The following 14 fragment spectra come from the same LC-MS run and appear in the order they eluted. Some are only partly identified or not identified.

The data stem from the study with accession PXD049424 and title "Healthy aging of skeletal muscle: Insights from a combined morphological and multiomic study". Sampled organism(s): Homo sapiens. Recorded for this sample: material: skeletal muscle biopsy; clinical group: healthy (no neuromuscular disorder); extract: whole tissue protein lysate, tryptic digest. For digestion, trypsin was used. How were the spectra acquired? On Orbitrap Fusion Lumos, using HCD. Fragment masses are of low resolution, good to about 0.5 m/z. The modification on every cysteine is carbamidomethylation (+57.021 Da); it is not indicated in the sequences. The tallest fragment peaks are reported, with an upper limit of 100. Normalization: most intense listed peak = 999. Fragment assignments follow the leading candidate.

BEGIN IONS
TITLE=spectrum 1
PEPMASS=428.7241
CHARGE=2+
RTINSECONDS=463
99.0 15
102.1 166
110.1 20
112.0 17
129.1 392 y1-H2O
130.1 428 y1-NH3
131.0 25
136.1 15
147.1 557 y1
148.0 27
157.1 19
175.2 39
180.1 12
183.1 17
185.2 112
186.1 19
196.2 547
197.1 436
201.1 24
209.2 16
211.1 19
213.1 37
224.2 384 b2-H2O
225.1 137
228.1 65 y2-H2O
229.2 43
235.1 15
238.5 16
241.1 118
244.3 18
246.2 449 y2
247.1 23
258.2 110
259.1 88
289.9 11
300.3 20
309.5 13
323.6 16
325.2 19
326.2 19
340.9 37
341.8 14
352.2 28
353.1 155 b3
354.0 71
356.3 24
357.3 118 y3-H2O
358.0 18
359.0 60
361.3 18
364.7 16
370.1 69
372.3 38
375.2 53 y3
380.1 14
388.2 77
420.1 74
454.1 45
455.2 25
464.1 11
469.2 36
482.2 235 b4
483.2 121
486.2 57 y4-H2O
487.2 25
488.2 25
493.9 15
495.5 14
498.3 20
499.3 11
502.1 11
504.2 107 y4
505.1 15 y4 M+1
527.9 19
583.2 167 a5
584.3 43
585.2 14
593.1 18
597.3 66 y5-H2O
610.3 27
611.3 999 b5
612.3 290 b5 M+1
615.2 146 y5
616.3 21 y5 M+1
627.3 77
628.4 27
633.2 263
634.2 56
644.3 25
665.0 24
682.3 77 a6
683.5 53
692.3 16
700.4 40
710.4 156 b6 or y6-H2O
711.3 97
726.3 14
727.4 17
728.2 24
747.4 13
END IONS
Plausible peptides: {"QLE(-h2o)EEVK": "low", "QLEE(-h2o)EVK": "low", "QLEEE(-h2o)VK": "very low"}
The doubt is over which residue is modified.

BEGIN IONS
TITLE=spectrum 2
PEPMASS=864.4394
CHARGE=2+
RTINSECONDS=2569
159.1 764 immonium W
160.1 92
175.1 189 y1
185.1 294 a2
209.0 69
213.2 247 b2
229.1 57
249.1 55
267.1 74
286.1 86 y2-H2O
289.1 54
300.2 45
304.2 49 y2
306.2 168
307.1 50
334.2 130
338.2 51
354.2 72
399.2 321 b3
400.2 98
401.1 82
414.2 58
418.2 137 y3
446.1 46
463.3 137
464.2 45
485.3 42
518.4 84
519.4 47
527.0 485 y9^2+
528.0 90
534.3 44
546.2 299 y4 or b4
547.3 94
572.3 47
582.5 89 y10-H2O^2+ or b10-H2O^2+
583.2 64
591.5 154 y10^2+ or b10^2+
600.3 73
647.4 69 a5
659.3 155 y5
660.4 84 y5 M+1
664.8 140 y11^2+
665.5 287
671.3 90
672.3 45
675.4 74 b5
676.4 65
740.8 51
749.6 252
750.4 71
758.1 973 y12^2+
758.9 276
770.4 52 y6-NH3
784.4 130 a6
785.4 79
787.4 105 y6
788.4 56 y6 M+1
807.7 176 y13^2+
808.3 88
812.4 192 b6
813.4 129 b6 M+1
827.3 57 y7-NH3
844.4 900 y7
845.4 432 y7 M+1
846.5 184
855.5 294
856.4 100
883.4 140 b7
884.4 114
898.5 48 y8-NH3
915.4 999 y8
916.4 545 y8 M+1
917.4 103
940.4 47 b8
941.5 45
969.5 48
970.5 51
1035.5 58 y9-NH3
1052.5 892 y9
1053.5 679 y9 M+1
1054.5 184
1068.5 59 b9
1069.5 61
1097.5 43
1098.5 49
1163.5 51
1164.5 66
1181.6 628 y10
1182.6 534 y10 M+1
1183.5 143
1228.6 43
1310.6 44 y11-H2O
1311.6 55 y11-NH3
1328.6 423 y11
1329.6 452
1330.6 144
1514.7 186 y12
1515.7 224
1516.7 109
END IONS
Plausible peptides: {"LVWFEHAGQIQNER selected as M+1": "high"}
Molecular formula: C78H115N23O22; Calculated monoisotopic mass: 1725.8587 Da; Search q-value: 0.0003; Protein: Nebulin (NEB, P20929)

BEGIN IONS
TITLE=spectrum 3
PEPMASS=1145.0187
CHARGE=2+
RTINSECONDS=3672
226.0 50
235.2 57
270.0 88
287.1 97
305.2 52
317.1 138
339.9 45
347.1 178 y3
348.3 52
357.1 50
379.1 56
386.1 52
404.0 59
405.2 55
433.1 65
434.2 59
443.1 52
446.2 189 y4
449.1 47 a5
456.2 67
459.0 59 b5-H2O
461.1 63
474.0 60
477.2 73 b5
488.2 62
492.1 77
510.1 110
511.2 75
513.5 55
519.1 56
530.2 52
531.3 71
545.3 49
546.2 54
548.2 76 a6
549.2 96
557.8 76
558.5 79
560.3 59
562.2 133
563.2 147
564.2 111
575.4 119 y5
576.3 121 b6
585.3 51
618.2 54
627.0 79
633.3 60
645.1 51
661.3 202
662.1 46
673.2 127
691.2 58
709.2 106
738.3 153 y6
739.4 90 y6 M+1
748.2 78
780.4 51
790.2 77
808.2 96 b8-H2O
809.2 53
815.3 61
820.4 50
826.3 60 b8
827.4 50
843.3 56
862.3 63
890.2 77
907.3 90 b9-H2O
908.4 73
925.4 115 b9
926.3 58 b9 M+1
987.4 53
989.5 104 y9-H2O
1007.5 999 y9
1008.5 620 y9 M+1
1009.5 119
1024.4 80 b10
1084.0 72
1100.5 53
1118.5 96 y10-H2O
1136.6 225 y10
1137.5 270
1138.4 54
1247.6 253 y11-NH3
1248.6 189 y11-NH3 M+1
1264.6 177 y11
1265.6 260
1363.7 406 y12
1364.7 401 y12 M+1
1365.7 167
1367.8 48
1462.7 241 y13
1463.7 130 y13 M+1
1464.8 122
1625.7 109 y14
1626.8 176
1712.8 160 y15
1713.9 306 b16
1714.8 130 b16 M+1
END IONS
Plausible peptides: {"DGSCGVSYVVQEPGDYEVSIK selected as M+1": "low", "DGSCGVSYVVQ(deam)EPGDYEVSIK": "very low"}
The 1 Da shift has two readings: isotope or deamidation.
Protein: Filamin-C (FLNC, Q14315)

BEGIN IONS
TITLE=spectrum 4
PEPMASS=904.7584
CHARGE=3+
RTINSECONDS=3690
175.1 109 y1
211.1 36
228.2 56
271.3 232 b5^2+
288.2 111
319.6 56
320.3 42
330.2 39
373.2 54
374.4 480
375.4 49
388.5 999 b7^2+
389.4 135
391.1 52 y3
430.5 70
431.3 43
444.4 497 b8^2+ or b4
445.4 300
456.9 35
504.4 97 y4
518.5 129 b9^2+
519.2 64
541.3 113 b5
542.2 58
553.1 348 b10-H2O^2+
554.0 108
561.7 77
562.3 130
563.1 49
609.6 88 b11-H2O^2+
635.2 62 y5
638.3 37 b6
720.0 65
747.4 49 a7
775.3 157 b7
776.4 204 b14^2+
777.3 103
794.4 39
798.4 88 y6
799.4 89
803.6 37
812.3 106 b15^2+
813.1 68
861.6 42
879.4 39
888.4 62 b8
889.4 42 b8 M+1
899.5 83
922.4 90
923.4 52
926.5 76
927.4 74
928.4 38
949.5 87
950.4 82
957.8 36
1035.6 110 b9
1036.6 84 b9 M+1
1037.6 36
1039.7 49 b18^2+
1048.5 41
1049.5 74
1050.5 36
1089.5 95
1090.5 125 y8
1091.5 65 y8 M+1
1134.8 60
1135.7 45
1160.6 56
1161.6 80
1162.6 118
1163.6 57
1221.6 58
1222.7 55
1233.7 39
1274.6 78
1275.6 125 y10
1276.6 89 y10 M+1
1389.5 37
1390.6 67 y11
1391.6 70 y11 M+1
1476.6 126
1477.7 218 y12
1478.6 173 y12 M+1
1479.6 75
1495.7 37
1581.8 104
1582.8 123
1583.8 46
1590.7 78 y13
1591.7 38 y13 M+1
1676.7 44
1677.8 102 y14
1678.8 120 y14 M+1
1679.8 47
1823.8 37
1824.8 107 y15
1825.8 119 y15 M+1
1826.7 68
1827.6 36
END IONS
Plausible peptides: {"RSEAPPHIFSISDNAYQ(deam)YMLTDR": "low", "RSEAPPHIFSISDN(deam)AYQYMLTDR": "very low"}
The doubt is over which residue is modified.

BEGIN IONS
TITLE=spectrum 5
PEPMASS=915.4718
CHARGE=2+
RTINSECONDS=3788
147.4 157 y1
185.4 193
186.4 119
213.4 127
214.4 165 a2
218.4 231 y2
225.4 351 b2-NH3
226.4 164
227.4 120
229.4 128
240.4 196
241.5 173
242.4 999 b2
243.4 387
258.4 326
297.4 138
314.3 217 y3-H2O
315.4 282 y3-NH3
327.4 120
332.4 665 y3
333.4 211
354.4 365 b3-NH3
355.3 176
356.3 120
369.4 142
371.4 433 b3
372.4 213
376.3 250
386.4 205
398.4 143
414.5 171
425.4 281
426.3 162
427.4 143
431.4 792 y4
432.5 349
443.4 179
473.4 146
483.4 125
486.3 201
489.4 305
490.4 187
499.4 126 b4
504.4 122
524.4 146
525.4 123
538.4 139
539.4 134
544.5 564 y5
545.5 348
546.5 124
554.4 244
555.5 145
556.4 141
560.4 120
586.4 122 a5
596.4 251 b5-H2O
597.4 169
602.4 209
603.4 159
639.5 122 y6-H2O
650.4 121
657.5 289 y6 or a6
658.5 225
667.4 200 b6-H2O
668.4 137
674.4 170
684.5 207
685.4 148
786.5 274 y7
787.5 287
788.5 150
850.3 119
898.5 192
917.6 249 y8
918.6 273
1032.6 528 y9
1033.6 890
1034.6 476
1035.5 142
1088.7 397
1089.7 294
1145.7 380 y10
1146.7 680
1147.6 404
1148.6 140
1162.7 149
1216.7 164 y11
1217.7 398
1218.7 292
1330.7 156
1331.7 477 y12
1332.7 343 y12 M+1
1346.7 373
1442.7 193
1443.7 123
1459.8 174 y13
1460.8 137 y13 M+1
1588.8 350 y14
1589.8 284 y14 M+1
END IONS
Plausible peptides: {"LQEQN(deam)AIDMEIIVNAK": "medium", "LQEQ(deam)NAIDMEIIVNAK": "very low"}
The doubt is over which residue is modified.
Protein: UTP--glucose-1-phosphate uridylyltransferase (UGP2, Q16851)

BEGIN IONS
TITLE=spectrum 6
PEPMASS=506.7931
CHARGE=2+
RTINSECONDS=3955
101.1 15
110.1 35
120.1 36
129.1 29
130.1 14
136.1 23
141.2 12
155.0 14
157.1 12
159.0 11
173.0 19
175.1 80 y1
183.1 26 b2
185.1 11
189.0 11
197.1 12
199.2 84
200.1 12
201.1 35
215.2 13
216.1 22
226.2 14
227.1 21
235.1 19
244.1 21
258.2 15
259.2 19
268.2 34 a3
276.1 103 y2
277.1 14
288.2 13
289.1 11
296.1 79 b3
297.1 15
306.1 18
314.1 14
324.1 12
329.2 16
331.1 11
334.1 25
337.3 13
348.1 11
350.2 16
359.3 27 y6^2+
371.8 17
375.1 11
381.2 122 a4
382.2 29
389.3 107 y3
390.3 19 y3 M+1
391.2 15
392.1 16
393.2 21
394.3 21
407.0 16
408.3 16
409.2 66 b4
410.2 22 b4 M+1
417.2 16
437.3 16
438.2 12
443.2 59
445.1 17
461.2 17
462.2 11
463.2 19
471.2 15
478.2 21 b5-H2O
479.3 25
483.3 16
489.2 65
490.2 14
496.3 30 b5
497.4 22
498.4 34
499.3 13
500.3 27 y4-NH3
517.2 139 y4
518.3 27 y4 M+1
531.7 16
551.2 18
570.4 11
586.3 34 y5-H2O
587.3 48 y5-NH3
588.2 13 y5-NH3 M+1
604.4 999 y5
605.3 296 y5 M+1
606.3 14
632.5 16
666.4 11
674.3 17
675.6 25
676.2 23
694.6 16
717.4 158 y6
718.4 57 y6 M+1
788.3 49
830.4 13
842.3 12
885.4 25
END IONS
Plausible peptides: {"E(-h2o)ALISQLTR": "medium"}

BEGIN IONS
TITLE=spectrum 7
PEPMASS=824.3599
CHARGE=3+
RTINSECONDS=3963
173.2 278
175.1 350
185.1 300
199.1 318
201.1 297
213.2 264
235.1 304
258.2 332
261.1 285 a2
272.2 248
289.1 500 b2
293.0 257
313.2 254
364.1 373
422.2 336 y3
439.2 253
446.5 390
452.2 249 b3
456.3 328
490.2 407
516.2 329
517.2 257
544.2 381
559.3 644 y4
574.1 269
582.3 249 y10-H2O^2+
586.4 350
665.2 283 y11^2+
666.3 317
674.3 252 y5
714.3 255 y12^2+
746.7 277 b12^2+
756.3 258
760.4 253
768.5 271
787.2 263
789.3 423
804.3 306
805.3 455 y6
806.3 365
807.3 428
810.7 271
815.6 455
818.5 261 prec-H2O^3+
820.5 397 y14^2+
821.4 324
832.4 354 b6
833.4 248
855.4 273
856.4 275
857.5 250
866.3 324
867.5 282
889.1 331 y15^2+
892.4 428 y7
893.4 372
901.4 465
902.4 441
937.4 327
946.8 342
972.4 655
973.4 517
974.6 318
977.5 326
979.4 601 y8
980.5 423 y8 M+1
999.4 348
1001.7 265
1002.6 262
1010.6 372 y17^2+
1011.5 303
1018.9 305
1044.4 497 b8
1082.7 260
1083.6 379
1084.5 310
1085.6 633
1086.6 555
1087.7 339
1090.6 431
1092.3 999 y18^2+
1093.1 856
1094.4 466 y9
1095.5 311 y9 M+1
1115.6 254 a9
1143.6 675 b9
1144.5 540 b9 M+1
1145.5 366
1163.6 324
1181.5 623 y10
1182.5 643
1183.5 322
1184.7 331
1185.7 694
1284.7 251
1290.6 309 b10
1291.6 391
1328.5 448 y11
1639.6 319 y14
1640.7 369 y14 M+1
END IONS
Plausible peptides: {"(fo)-FIYENHPDVFSDSSMDHFQK": "very low"}

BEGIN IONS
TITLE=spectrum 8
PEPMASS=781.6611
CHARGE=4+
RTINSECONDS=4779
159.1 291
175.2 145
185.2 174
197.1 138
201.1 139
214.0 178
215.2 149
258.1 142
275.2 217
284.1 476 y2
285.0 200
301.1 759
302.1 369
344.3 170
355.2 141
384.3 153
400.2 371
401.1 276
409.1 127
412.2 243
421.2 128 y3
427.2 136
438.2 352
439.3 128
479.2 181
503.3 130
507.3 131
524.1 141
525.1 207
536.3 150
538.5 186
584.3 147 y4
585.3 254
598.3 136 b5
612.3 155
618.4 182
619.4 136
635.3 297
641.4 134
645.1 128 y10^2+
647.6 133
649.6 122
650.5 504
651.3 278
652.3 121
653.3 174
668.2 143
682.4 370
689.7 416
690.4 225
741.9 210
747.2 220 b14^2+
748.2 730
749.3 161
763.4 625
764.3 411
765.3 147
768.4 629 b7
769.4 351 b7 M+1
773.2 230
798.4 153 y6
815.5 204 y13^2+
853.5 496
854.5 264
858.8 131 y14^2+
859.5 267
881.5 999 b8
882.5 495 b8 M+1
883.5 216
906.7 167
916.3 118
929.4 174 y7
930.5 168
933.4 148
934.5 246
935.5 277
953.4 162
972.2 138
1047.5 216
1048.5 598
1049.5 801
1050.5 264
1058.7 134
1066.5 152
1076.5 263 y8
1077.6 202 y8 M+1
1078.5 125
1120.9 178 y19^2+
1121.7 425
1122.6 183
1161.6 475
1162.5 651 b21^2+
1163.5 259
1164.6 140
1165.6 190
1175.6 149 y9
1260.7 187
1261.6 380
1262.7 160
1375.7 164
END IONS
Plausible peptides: {"RLQAELGIPGEQISPEDIVFMTIYHHK selected as M+2": "high"}
Molecular formula: C141H221N37O41S; Calculated monoisotopic mass: 3120.6066 Da; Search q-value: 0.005; Protein: Isopentenyl-diphosphate delta-isomerase 2 (IDI2, Q9BXS1)

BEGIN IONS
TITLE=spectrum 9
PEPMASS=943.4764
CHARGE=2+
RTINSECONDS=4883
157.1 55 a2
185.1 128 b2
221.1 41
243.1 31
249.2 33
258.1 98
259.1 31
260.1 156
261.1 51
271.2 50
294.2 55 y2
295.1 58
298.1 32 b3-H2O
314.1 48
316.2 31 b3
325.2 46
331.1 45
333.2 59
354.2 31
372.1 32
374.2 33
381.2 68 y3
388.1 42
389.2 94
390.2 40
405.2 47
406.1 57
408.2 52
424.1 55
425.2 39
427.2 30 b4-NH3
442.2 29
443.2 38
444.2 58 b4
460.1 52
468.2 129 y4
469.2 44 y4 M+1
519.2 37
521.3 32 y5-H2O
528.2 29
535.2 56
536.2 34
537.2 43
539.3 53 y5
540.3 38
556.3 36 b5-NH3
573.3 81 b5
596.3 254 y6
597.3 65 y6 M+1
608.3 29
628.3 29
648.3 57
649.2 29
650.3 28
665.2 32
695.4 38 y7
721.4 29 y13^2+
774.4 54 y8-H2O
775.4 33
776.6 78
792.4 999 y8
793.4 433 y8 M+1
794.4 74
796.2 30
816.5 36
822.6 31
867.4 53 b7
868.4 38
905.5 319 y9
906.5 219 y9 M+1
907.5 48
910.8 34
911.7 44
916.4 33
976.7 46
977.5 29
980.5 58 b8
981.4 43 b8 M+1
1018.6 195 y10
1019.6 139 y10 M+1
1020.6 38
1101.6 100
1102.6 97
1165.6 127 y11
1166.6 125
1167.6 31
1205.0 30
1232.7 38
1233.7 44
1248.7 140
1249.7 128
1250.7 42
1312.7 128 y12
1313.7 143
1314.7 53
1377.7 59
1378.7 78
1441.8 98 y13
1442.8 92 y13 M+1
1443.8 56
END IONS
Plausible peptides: {"LAMQEFM(ox)ILPVGASSFK selected as M+1": "medium", "LAMQ(deam)EFM(ox)ILPVGASSFK": "very low"}
The 1 Da shift has two readings: isotope or deamidation.

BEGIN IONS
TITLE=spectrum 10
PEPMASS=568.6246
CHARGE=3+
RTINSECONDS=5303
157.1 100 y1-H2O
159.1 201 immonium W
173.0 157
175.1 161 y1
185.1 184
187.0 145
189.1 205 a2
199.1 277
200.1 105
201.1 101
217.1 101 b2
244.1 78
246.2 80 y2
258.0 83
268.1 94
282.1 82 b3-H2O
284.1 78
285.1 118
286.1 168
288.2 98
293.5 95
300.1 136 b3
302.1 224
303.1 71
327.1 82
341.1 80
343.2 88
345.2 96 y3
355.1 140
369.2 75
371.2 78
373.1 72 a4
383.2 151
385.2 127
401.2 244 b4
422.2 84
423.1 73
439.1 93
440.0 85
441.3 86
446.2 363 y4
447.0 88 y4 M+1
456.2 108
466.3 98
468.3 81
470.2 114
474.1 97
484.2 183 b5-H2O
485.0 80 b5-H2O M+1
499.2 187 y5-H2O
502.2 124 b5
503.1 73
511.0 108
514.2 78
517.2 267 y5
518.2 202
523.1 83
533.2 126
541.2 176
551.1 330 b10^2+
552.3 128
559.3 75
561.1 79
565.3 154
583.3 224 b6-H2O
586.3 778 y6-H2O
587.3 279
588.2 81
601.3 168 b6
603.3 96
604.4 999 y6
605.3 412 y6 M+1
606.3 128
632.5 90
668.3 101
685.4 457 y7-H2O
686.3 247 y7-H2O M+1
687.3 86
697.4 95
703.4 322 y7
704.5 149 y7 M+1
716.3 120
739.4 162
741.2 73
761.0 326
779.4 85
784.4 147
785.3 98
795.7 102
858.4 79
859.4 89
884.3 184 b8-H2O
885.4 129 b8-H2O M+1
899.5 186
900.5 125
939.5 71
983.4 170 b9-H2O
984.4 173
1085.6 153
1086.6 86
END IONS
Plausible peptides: {"DTT(-h2o)TTVWDVVSATVAR": "very low", "DTTT(-h2o)TVWDVVSATVAR": "very low", "D(-h2o)TTTTVWDVVSATVAR": "very low", "DT(-h2o)TTTVWDVVSATVAR": "very low"}
The doubt is over which residue is modified.

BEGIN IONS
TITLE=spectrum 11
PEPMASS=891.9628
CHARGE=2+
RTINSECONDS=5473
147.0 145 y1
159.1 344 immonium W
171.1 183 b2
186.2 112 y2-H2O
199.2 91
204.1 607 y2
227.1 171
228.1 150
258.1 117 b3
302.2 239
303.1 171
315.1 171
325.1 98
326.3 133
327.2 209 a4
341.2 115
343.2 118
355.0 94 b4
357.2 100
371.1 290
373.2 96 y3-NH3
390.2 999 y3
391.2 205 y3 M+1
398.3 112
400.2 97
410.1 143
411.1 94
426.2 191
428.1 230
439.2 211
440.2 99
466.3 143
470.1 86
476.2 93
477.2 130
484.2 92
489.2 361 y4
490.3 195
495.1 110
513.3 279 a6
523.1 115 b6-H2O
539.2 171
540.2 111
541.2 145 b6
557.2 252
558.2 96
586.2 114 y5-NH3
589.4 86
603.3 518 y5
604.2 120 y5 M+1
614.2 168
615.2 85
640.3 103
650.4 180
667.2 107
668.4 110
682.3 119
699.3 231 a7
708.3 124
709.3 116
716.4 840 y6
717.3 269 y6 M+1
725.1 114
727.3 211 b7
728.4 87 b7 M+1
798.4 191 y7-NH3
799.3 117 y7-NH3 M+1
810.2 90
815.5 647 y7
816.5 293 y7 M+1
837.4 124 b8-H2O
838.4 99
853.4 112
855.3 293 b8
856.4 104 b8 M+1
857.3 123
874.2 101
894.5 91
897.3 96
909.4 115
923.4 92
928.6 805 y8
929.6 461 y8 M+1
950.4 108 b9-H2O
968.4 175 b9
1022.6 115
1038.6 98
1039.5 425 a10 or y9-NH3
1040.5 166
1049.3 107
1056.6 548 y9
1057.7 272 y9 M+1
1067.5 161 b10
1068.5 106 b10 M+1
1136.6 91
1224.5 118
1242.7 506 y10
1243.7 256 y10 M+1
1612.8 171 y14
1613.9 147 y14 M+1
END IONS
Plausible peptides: {"GLSD(-h2o)GEWQLVLNVWGK": "low", "GLSDGE(-h2o)WQLVLNVWGK": "very low"}
The doubt is over which residue is modified.
Protein: Myoglobin (MB, P02144)

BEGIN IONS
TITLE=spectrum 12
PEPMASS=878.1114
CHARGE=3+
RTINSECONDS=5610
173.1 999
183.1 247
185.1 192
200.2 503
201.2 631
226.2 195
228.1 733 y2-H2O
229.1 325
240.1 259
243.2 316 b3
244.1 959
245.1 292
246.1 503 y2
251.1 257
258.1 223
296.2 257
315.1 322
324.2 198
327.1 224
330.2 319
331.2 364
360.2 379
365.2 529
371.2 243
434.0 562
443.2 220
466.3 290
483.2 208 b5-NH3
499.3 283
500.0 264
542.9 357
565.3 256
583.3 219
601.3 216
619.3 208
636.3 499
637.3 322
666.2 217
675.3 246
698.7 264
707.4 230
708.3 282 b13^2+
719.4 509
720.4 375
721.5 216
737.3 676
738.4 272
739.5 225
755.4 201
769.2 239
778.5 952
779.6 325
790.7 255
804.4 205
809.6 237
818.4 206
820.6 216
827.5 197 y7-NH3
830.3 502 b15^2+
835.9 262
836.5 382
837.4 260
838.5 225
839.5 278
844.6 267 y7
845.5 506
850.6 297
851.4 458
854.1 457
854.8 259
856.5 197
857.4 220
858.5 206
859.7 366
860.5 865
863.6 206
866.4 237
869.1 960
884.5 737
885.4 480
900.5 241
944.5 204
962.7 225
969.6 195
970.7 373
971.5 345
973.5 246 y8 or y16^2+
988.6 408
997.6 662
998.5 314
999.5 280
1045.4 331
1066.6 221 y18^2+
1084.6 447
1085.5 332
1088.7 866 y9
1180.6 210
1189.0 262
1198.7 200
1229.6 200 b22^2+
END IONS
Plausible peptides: {"AGNEQSVHQYTISKDEPLFLQAR selected as M+1": "low", "PQSETNVASGCPLFFPLSKLQSPK": "very low"}
More than one sequence is compatible with the scan.

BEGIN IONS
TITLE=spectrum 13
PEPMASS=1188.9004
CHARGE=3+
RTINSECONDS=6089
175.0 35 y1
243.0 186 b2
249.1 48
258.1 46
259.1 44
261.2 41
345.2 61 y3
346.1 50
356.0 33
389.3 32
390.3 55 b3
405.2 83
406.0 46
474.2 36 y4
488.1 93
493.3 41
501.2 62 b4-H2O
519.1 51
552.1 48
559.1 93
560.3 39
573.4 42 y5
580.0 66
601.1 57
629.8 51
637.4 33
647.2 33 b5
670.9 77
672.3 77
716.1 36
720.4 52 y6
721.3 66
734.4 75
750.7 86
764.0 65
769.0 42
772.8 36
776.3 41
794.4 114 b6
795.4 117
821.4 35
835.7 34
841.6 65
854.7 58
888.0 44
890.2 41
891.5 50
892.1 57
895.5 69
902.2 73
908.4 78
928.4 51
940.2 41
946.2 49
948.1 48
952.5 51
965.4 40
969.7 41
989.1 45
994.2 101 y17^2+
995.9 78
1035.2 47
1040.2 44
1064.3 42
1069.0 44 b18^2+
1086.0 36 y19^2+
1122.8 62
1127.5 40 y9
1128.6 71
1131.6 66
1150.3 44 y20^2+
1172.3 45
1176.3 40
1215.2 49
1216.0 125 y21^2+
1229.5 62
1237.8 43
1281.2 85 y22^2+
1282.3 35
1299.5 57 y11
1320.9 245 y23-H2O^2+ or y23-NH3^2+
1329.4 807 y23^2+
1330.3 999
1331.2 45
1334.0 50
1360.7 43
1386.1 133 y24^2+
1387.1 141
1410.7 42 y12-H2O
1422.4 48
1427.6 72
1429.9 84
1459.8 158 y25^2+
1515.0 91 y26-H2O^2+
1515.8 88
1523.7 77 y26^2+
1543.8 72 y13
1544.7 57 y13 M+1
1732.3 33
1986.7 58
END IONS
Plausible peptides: {"IEFEQFLPMMQAISNNKDQ(deam)ATYEDFVEGLR": "very low", "IEFEQFLPMMQAISN(deam)NKDQATYEDFVEGLR": "very low", "IEFEQFLPMMQAISNN(deam)KDQATYEDFVEGLR": "very low"}
The doubt is over which residue is modified.
Protein: Myosin light chain 1/3, skeletal muscle isoform (MYL1, P05976)

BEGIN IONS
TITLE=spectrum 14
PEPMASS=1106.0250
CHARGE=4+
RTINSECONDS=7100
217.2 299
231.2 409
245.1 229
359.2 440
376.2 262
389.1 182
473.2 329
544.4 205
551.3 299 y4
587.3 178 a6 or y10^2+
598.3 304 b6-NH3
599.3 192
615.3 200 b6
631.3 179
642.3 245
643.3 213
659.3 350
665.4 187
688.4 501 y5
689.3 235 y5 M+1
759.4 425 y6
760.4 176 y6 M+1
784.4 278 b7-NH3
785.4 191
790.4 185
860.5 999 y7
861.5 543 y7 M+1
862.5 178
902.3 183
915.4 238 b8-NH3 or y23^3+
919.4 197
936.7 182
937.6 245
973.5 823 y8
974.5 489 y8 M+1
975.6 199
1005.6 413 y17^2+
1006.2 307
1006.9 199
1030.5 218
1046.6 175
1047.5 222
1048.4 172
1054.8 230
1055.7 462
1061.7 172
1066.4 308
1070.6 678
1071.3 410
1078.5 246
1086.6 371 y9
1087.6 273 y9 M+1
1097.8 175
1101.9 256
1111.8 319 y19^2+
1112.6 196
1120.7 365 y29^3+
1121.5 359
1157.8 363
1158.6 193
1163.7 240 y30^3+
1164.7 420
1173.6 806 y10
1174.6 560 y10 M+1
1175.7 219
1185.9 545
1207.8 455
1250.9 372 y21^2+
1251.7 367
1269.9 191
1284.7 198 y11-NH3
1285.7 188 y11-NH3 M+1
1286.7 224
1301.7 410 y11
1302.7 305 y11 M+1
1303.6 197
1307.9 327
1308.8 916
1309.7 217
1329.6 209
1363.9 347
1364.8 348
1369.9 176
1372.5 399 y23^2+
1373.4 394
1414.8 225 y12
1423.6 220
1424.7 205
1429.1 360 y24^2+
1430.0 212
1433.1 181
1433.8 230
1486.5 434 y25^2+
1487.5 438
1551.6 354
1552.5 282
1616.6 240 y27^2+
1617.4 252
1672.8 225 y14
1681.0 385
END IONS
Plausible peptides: {"AAPFNNWMEGAMEDLQDMFIVHSIEEIQSLITAHEQFK selected as M+1": "medium"}